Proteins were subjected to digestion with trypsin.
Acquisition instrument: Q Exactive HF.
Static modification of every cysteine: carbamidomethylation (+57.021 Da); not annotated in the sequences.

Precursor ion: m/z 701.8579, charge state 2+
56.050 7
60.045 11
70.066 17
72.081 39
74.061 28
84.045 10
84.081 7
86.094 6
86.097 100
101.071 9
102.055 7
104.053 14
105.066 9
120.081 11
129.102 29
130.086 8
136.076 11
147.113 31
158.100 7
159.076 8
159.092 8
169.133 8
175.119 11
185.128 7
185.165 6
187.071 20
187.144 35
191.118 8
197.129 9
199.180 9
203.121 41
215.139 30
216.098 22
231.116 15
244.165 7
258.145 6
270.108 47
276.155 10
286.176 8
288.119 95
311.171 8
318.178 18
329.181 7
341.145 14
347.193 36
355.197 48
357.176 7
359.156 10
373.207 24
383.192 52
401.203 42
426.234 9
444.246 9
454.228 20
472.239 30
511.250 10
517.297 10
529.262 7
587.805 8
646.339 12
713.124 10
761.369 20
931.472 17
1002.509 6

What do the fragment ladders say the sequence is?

Precursor: m/z 701.8579; charge: 2+; neutral mass: 1401.701 Da.

With water plus a proton (19.018) as the starting point, the y ladder from the C-terminus reads:
y1 147.113: +128.095 = K
y2 276.155: +129.042 = E
y3 347.193: +71.038 = A
y5 517.297: +170.104 = maybe A + V, or G + L/I; order not shown
y6 646.339: +129.042 = E
y7 761.369: +115.030 = D
y9 931.472: +170.103 = maybe A + V, or G + L/I; order not shown
y10 1002.509: +71.037 = A
MH+ exceeds the last y ion by 400.20, corresponding to a gap of unknown composition

Reading from the N-terminal end, the b series starts at a proton (1.007):
b(n) 187.071: +186.064 = maybe W, or A + D, or E + G; order not shown
b(n) 288.119: +101.048 = T
b(n) 401.203: +113.084 = L/I
b(n) 472.239: +71.036 = A
b(n) 529.262: +57.023 = G

Across the two ladders, b 529.262 to the complement of y 761.369: 113.08 = L/I

Reading, N- to C-terminus: (186.064 Da)TLAGLDE(170.104 Da)AEK (unresolved stretches are given as masses). Mass does not tell L from I, so L stands for either.

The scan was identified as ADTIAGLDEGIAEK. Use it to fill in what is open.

AD accounts for the 186.064 gap (calc. 186.064).
GI accounts for the 170.104 gap (calc. 170.106).
Calculated mass 1401.699 Da; observed 1401.701 Da.

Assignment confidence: 0.99
Ions assigned: 147.113 (y1), 276.155 (y2), 347.193 (y3), 517.297 (y5), 646.339 (y6), 761.369 (y7), 931.472 (y9), 1002.509 (y10), 187.071 (b2), 288.119 (b3), 401.203 (b4), 472.239 (b5), 529.262 (b6), 129.102 (y1-H2O), 130.086 (y1-NH3), 258.145 (y2-H2O), 329.181 (y3-H2O), 270.108 (b3-H2O), 383.192 (b4-H2O), 454.228 (b5-H2O), 511.250 (b6-H2O), 159.076 (a2), 373.207 (a4), 444.246 (a5), 185.128 (int(IA)), 187.144 (int(TI-CO)), 197.129 (int(TI-H2O)), 215.139 (int(TI)), 286.176 (int(TIA)), 357.176 (int(AGLD)), 74.061 (T immonium), 84.045 (E-H2O immonium), 84.081 (K-NH3 immonium), 86.097 (L/I immonium), 102.055 (E immonium)